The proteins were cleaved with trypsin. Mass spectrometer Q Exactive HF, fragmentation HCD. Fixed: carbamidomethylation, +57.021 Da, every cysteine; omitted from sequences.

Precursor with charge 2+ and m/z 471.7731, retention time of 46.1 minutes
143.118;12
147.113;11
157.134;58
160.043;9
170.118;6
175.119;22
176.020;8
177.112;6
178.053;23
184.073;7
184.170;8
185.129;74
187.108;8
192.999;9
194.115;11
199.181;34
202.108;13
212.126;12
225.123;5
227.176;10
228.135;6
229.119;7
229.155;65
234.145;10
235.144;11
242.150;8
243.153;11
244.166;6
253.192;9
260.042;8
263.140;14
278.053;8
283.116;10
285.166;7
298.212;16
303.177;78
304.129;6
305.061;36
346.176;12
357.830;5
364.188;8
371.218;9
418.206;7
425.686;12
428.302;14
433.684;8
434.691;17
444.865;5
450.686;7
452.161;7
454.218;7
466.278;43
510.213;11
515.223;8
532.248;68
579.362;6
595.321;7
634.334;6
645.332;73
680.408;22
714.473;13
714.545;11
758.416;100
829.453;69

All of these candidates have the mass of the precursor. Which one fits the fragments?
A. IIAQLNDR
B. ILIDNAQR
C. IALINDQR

C

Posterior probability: 0.99
Ion assignments: 157.134 -> a_2, 175.119 -> y_1, 185.129 -> b_2, 199.181 -> internal LI-28, 227.176 -> internal LI, 228.135 -> internal IN, 285.166 -> y_2-18, 298.212 -> b_3, 303.177 -> y_2, 418.206 -> y_3, 515.223 -> y_4-17, 532.248 -> y_4, 645.332 -> y_5, 758.416 -> y_6, 829.453 -> y_7